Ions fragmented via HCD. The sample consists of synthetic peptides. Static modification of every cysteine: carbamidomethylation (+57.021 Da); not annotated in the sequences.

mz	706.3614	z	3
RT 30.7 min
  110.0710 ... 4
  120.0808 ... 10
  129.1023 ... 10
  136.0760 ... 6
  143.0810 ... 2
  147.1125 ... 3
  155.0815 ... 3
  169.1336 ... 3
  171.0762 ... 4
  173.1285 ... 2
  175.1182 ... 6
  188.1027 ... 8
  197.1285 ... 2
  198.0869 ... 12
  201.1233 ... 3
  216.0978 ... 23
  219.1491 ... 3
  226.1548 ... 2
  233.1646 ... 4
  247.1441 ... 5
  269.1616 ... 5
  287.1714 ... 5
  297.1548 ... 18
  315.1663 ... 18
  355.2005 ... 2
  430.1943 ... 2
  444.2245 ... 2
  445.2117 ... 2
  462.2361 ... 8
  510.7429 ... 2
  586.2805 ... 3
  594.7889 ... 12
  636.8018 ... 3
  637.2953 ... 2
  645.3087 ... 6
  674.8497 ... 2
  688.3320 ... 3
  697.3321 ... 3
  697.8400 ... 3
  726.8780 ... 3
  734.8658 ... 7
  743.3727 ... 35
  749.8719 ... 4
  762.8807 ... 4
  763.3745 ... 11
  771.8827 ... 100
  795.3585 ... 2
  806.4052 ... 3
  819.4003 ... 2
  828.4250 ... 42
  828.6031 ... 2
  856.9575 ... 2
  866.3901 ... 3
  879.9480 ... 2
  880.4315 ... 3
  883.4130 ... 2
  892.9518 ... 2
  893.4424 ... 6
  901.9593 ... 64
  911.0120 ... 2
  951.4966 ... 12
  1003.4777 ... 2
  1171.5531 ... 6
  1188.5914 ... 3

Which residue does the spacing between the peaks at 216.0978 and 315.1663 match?
Subtraction gives 99.0685, which matches the residue mass of valine (V) (99.0684).

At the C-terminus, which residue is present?
Arginine, R.

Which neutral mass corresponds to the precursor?
The expression (m/z − 1.00728) × 3 evaluates to 2116.062 Da.

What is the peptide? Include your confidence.
NTVFIGPVTPAHAGTYRCR - secure, 99%

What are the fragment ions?
110.0710 → immonium H
120.0808 → immonium F
136.0760 → immonium Y
155.0815 → GP internal
169.1336 → PV-28 internal
173.1285 → TV-28 internal
175.1182 → y(1)
188.1027 → a(2)
197.1285 → PV internal
198.0869 → b(2)-18
201.1233 → TV internal
216.0978 → b(2)
219.1491 → VF-28 internal
247.1441 → VF internal
287.1714 → a(3)
297.1548 → b(3)-18
315.1663 → b(3)
355.2005 → GPVT internal
444.2245 → b(4)-18
445.2117 → b(4)-17
462.2361 → b(4)
510.7429 → y(8)(2+)
586.2805 → y(10)-17(2+)
594.7889 → y(10)(2+)
636.8018 → y(11)-17(2+)
645.3087 → y(11)(2+)
734.8658 → y(13)-17(2+)
743.3727 → y(13)(2+)
762.8807 → y(14)-18(2+)
763.3745 → y(14)-17(2+)
771.8827 → y(14)(2+)
795.3585 → y(6)-17
828.4250 → y(15)(2+)
866.3901 → y(7)-17
883.4130 → y(7)
892.9518 → y(16)-18(2+)
893.4424 → y(16)-17(2+)
901.9593 → y(16)(2+)
951.4966 → y(17)(2+)

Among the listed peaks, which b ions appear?
b2, b3 and b4.

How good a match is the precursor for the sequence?
theoretical_mz=706.3618; error=-0.6 ppm.